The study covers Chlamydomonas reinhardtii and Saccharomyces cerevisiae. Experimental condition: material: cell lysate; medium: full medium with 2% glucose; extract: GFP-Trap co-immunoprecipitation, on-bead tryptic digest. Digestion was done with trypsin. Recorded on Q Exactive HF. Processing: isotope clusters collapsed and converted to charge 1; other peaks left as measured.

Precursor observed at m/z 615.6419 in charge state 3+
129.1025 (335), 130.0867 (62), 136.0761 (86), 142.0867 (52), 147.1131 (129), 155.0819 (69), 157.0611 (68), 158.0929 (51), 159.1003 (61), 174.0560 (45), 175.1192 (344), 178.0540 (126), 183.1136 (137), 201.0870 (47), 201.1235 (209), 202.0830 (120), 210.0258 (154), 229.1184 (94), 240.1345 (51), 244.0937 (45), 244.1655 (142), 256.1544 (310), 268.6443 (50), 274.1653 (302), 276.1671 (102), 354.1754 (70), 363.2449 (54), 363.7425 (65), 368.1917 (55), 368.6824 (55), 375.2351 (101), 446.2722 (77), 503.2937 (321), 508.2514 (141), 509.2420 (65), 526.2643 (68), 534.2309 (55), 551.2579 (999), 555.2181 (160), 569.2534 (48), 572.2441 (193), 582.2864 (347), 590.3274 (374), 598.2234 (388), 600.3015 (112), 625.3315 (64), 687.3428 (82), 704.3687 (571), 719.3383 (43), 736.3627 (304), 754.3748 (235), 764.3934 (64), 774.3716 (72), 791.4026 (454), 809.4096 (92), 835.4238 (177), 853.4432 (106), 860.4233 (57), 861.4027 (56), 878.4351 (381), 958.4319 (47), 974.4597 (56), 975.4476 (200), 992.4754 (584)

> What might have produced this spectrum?
EVKENPGVNSSNSGAVTR
Posterior probability: 0.99
Lower-ranked matches: none close

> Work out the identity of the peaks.
992.4754 -> y10 | 704.3687 -> y7 | 791.4026 -> y8 | 878.4351 -> y9 | 590.3274 -> y6 | 582.2864 -> b5-18 | 175.1192 -> y1 | 503.2937 -> y5 | 736.3627 -> b7-18 | 754.3748 -> b7 | 201.1235 -> a2 | 975.4476 -> y10-17 | 202.0830 -> int. NS | 600.3015 -> b5 | 853.4432 -> b8 | 276.1671 -> y2 | 375.2351 -> y3 | 229.1184 -> b2 | 687.3428 -> y7-17 | 446.2722 -> y4 | 774.3716 -> y8-17 | 155.0819 -> int. PG | 860.4233 -> y9-18 | 974.4597 -> y10-18 | 861.4027 -> y9-17 | 368.6824 -> b7-18^2+ | 368.1917 -> int. NPGV | 158.0929 -> y1-17 | 244.0937 -> int. EN

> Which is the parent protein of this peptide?
RuvB-like protein 1 (RVB1, Q03940, Saccharomyces cerevisiae), residues 6 to 23.

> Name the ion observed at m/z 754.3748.
Peak m/z 754.3748 -> b7: the first 7 residues (EVKENPG), charge 1+.